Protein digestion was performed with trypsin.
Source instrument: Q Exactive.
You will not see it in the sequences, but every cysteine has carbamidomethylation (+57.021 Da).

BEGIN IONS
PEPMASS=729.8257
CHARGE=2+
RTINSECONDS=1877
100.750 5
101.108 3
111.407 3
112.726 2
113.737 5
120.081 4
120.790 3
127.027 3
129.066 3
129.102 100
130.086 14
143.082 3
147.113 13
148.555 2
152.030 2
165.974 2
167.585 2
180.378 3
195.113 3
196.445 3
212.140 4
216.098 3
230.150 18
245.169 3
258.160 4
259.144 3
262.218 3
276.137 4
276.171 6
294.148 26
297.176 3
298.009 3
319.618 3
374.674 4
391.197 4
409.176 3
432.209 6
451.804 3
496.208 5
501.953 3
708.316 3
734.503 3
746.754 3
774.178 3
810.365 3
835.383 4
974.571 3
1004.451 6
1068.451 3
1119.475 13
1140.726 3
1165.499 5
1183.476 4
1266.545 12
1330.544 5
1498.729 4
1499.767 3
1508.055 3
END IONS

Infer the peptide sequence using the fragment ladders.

From precursor m/z 729.8257 and charge 2+, the neutral mass comes to 1457.637 Da.

The y series is read from the C-terminus and starts from water plus a proton (19.018):
y1 147.113: +128.095 = K
y2 294.148: +147.035 = M(+15.99)
y3 409.176: +115.028 = D
y4 496.208: +87.032 = S
y? 810.365: +314.157 = a gap that fits K + W, or Q + W (order open)
y? 1068.451: +258.086 = maybe E + E
y? 1183.476: +115.025 = D
y? 1330.544: +147.068 = F
Taking the last y ion from MH+ leaves 128.10 = K

Stepping through the b ions from the N-terminus, beginning from a proton (1.007):
b2 276.171: +275.164 = a gap that fits F + K (order open)
b3 391.197: +115.026 = D
b? 835.383: +444.186 = an open gap
b? 1165.499: +330.116 = an open gap
The gap from the last b ion to the whole peptide (MH+, less water) is 275.13, which corresponds to a gap that fits F + Q, or K + M(+15.99) (order open)

The complement of y 810.365 lies 186.10 from b 835.383: a gap that fits W, or S + V (order open)
The complement of y 496.208 lies 128.06 from b 835.383: Q

These singly charged ions give only part of the sequence: KFD[258.086][186.10]QSDM[Oxidation]K.

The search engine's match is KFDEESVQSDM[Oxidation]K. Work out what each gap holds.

The gap of 258.086 is EE, calculated 258.085.
The gap of 186.10 is SV, calculated 186.100.
The whole peptide comes to 1457.634 Da, against 1457.637 measured.

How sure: firm, 99%
What each peak is:
- 129.102: y1-H2O
- 294.148: y2
- 230.150: y2-CH4SO
- 130.086: y1-NH3
- 147.113: y1
- 1119.475: y10-CH4SO
- 1266.545: y11-CH4SO
- 432.209: y4-CH4SO
- 276.171: b2
- 1004.451: y9-CH4SO
- 1330.544: y11
- 1165.499: b10
- 496.208: y4
- 835.383: b7
- 391.197: b3
- 276.137: y2-H2O
- 1183.476: y10
- 258.160: b2-H2O
- 120.081: imm F
- 810.365: y7
- 101.108: a1
- 409.176: y3
- 1068.451: y9
- 259.144: b2-NH3